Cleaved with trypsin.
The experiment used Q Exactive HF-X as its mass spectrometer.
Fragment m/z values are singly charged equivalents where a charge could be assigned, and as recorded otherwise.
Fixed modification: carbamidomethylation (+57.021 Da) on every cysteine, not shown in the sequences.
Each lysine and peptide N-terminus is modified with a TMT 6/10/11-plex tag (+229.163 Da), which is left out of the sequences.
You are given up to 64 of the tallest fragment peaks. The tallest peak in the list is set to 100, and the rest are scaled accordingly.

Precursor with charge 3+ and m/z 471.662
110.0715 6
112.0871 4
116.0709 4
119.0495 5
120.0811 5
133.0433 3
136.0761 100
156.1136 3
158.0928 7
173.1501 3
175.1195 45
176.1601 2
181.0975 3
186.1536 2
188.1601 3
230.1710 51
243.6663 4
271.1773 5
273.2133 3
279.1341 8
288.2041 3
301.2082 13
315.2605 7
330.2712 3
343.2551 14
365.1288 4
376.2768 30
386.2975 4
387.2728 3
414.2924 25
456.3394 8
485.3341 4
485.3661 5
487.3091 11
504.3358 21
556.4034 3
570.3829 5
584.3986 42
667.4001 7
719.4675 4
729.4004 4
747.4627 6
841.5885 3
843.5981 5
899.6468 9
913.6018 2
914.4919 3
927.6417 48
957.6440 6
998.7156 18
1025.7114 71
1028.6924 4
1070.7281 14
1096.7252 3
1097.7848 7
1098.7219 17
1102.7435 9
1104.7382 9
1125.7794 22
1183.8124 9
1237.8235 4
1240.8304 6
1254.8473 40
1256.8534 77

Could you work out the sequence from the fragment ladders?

With a charge of 3+, the precursor at m/z 471.662 amounts to 1411.964 Da as a neutral molecule.

We read the y series from the C-terminus, starting from water plus a proton (19.018):
y1 175.1195: +156.1017 = R
y2 288.2041: +113.0846 = L/I
y3 387.2728: +99.0687 = V
y5 843.5981: +456.3253 = a gap consistent with K(+229.16) + V
y6 957.6440: +114.0459 = N
y7 1070.7281: +113.0841 = L/I
Gap between the last y ion and the whole peptide (MH+): 342.24 = L/I with the terminal +229.16

In the b series, reading runs from the N-terminus and begins at a proton (1.007):
b1 343.2551: +342.2478 = L/I with the terminal +229.16
b2 456.3394: +113.0843 = L/I
b3 570.3829: +114.0435 = N
b4 927.6417: +357.2588 = K(+229.16)
b6 1125.7794: +198.1377 = a mass that would fit V + V
Delta mass, final b ion to full peptide (MH+ minus water): 269.18 = a gap consistent with L/I + R

The complement of y 387.2728 lies 99.06 from b 927.6417: V

The peptide that matches is LLNKVVLR, with a calculated mass of 1411.964 Da. These steps cannot tell L from I.

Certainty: confident, 99%
Matched peaks: R-NH3 immonium at 112.09 | y1-NH3 at 158.09 | y1 at 175.12 | tag ion at 230.17 | y2-NH3 at 271.18 | y2 at 288.20 | a1 at 315.26 | b1 at 343.26 | y3 at 387.27 | b2 at 456.34 | int KVV at 556.40 | b3 at 570.38 | y5 at 843.60 | a4 at 899.65 | b4 at 927.64 | y6 at 957.64 | y7 at 1070.73 | a6 at 1097.78 | b6 at 1125.78